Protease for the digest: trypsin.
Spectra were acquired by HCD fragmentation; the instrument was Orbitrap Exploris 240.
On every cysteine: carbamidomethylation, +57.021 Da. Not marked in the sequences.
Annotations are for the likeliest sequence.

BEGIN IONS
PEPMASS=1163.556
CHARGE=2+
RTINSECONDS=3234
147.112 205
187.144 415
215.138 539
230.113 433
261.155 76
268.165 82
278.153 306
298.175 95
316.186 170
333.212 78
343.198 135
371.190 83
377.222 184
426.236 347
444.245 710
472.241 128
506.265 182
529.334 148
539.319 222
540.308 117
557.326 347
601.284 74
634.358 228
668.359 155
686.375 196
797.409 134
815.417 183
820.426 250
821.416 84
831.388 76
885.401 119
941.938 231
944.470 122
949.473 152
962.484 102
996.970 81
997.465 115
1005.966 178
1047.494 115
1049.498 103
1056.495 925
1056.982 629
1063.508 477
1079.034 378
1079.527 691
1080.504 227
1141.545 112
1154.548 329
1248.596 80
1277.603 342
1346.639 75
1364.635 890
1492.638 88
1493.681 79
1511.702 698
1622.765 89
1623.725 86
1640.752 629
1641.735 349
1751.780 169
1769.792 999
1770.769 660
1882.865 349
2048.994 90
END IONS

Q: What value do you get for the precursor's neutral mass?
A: It comes to 2325.097 Da, via (m/z − 1.00728) × 2.

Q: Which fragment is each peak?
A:
147.112,y1
278.153,y2
377.222,y3
506.265,y4
634.358,y5
820.426,y7
949.473,y8
1063.508,y9
1277.603,y11
1364.635,y12
1511.702,y13
1640.752,y14
1769.792,y15
885.401,y15++
1882.865,y16
941.938,y16++
1005.966,y17++
1056.495,y18++
215.138,b2
316.186,b3
444.245,b4
557.326,b5
686.375,b6
815.417,b7
962.484,b8
1049.498,b9
1346.639,y12-H2O
1493.681,y13-H2O
1623.725,y14-NH3
1751.780,y15-H2O
996.970,y17-H2O++
997.465,y17-NH3++
1047.494,y18-H2O++
298.175,b3-H2O
426.236,b4-H2O
539.319,b5-H2O
540.308,b5-NH3
668.359,b6-H2O
797.409,b7-H2O
944.470,b8-H2O
187.144,a2
529.334,a5
1154.548,parent-H2O++
230.113,internal TQ
343.198,internal ITQ
371.190,internal QIE
472.241,internal TQIE

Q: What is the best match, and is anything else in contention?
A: TITQIEEFSDVNEGEKEVMK
How sure: high
Not ruled out: nothing close